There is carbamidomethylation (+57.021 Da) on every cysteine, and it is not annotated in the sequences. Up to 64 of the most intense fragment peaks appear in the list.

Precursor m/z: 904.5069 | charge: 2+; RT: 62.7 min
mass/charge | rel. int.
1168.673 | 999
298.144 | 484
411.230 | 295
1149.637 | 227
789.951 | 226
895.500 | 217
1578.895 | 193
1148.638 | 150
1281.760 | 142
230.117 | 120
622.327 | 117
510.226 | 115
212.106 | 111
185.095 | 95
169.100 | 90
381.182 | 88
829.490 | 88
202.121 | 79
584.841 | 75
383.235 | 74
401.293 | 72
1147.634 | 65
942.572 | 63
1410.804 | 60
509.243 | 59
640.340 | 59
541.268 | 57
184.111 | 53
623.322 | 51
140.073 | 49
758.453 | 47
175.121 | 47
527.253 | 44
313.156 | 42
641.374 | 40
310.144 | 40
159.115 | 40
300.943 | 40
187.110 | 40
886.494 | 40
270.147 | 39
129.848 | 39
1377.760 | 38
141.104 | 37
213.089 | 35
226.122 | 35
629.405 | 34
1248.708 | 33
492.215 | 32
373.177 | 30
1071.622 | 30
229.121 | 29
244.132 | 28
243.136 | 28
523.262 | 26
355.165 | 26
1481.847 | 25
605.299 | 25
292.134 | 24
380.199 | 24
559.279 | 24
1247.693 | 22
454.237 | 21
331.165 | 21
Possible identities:
1. QTPAELPELAELDLIR, very high, 99%
Formula: C80H134N20O27
Calculated mass: 1806.9727 Da
Error: +14.7 ppm
Share of listed intensity explained: 74%
Bond coverage: 12 of 15
Protein's organism: Brochothrix thermosphacta
Measured neutral mass: 1806.999 Da
Residues the ladder does not order: Q1-T2, L12-D13
Peak assignments: y(10) 1168.67 | PAE internal 298.14 | PAEL internal 411.23 | y(14) 2+ 789.95 | precursor-H2O 2+ 895.50 | y(14) 1578.90 | y(11) 1281.76 | b(2) 230.12 | b(6)-H2O 622.33 | b(5)-NH3 510.23 | b(2)-H2O 212.11 | PA internal 169.10 | b(4)-NH3 381.18 | y(7) 829.49 | a(2) 202.12 | y(10) 2+ 584.84 | y(3) 401.29 | y(8) 942.57 | y(12) 1410.80 | b(5)-H2O 509.24 | b(6) 640.34 | y(6) 758.45 | y(1) 175.12 | b(5) 527.25 | b(3)-NH3 310.14 | TPA internal 270.15 | PA-CO internal 141.10 | b(2)-NH3 213.09 | y(5) 629.41 | y(9) 1071.62 | LD internal 229.12 | EL internal 243.14 | y(13) 1481.85 | b(4)-H2O 380.20
Further peaks fit a co-eluting peptide: SVGSVEVPQEAFMAILK, charge 2, m/z 902.99; its peaks: b(2) 187.11 | b(3) 244.13 | b(4) 331.17 | b(6) 559.28 | y(10) 1147.63

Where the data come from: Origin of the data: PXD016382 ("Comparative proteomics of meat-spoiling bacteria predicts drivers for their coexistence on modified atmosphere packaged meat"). The sample: material: bacterial cells; medium: meat simulation medium; time: exponential growth phase. The sample was digested using trypsin. MS instrument: Q Exactive HF-X | fragmentation: HCD.